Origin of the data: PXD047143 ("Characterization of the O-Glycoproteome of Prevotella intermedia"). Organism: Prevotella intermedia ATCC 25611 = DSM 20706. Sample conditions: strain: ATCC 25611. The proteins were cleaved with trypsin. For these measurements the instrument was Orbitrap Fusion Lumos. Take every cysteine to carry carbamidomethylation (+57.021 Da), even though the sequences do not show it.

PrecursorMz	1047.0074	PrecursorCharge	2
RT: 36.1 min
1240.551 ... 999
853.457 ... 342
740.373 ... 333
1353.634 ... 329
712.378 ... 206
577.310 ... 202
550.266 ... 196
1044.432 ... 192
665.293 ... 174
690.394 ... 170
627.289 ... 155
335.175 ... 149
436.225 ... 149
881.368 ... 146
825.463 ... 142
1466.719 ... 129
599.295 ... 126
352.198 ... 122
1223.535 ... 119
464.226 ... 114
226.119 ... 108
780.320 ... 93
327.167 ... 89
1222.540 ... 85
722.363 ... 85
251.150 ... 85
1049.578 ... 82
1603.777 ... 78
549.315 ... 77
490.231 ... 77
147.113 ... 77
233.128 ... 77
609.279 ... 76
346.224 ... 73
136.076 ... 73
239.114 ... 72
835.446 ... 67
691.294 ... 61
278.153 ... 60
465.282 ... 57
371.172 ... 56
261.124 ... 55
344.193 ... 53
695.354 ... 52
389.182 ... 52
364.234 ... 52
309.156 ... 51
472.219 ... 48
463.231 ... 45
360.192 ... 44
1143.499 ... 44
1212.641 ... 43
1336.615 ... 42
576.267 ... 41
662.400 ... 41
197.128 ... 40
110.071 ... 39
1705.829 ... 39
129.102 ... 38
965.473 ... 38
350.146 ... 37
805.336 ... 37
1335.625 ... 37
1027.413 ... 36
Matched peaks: 147.11: y1 | 278.15: y2 | 335.18: y3 | 436.23: y4 | 550.27: y5 | 665.29: y6 | 780.32: y7 | 881.37: y8 | 1044.43: y9 | 1143.50: y10 | 1240.55: y11 | 1353.63: y12 | 1466.72: y13 | 1603.78: y14 | 965.47: y17++ | 261.12: b2 | 389.18: b3 | 490.23: b4 | 627.29: b5 | 740.37: b6 | 853.46: b7 | 1049.58: b9 | 1212.64: b10 | 129.10: y1-H2O | 1027.41: y9-NH3 | 1222.54: y11-H2O | 1223.54: y11-NH3 | 1335.63: y12-H2O | 1336.62: y12-NH3 | 371.17: b3-H2O | 472.22: b4-H2O | 609.28: b5-H2O | 722.36: b6-H2O | 835.45: b7-H2O | 233.13: a2 | 599.30: a5 | 712.38: a6 | 825.46: a7 | 197.13: PV internal | 226.12: PQ internal | 239.11: TH internal | 251.15: HL internal | 309.16: PQT-H2O internal | 327.17: PQT internal | 352.20: THL internal | 360.19: PVY internal | 364.23: HLL internal | 464.23: PQTH internal | 465.28: THLL internal | 576.27: PVYTD internal | 577.31: PQTHL internal | 690.39: PQTHLL internal | 691.29: PVYTDD internal | 110.07: immonium H | 136.08: immonium Y
Interpretation: YPQTHLLPVYTDDNTGMK
Confidence: secure
Modified residues: none; Elemental formula: C93H141N23O30S; Calculated mass: 2091.9935 Da; Intensity explained: 94%; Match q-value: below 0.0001; Precursor neutral mass: 2092.000 Da